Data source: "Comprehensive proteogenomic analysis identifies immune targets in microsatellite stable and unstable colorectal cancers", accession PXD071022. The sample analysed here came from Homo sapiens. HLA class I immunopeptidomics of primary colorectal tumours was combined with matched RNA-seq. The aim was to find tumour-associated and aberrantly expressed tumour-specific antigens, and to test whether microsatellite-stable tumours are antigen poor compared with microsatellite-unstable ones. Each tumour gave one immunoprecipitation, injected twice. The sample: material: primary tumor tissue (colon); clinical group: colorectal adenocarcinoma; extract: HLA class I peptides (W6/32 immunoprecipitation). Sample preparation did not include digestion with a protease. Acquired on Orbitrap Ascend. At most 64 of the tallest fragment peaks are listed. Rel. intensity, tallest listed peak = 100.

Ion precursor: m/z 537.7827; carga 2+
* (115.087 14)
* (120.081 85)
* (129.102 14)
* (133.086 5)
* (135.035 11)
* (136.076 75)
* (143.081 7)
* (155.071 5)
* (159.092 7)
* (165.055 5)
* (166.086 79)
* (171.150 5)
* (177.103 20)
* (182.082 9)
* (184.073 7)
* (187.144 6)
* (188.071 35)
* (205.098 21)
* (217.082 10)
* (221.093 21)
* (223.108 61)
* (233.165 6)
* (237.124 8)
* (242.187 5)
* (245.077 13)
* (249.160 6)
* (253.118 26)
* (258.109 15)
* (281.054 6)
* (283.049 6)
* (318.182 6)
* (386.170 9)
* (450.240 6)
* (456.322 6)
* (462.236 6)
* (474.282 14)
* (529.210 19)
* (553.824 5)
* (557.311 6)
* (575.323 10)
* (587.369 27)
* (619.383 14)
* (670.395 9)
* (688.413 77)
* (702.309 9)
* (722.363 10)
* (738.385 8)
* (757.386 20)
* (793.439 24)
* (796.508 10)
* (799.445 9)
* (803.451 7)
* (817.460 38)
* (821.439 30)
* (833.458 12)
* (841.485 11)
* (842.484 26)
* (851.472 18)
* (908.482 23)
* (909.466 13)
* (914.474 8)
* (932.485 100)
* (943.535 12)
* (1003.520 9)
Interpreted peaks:
| m/z | ion |
|---|---|
| 932.485 | y7 |
| 688.413 | y5 |
| 817.460 | y6 |
| 587.369 | y4 |
| 205.098 | y1 |
| 757.386 | b7 |
| 258.109 | b3 |
| 474.282 | y3 |
| 115.087 | a2 |
| 799.445 | y6-H2O |
| 1003.520 | y8 |
| 914.474 | y7-H2O |
| 159.092 | imm. W |
| 143.081 | b2 |
| 318.182 | y2 |
Proposed sequence: AADETLRLW
Assignment confidence: 0.99
Modified residues: none; Chemical formula: C48H75N13O15; Theoretical neutral mass: 1073.5506 Da; Precursor mass error: +0.3 ppm; Explained intensity: 31%; Protein: Cell division cycle protein 20 homolog (CDC20, Q12834); Position in protein: 462-470; Organism: Homo sapiens; Observed mass: 1073.551 Da; Order not fixed by the main ion series: none